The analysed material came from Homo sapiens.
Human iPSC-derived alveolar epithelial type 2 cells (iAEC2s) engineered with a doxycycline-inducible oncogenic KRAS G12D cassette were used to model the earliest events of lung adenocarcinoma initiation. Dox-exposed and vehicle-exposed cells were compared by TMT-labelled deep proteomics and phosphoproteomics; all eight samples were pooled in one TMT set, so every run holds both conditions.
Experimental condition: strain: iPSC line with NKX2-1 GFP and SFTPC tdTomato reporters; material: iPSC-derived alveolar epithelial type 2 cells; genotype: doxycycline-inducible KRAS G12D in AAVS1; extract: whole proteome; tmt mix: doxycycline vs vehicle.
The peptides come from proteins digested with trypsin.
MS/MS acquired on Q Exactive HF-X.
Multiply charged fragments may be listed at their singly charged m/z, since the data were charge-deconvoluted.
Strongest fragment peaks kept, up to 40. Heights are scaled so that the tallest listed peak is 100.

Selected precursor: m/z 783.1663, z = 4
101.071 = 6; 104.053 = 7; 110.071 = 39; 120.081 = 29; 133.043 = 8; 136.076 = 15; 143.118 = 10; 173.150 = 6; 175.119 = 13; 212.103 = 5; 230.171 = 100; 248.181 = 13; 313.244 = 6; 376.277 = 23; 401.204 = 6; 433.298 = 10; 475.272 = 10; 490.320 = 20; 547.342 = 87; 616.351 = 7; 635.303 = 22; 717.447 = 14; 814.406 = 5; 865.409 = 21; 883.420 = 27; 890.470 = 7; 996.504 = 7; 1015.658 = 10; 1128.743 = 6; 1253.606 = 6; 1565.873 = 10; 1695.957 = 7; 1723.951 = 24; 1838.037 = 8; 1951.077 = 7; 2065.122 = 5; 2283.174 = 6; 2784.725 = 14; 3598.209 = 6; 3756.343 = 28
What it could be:
  [TMT6plex]-SSAC[Carbamidomethyl]FTLQELK[TMT6plex]LNNC[Carbamidomethyl]GMGIGGGK[TMT6plex] [secure]
Formula: C125[13C]12H228N33[15N]3O40S3 | Mass error: -0.9 ppm | Intensity explained: 66% | Backbone bonds with an ion: 13 of 22 | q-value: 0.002 | Protein match: Ran GTPase-activating protein 1 (RANGAP1, P46060) | Residues: 138-160 | Organism: Homo sapiens | Order taken from the database: S1-A3, F5-T6, Q8-E9, L10-K11, L12-N13, C15-M17, G18-I19
Peak identities: 230.171 = cleaved tag, 547.342 = y(4), 120.081 = imm F, 883.420 = b(6), 1723.951 = b(11), 376.277 = y(1), 635.303 = b(4), 865.409 = b(6)-H2O, 490.320 = y(3), 717.447 = y(6), 475.272 = b(3), 433.298 = y(2), 133.043 = imm C(cam), 1695.957 = a(11), 1951.077 = b(13), 996.504 = b(7), 104.053 = imm M, 101.071 = imm Q, 1253.606 = b(9), 2065.122 = b(14)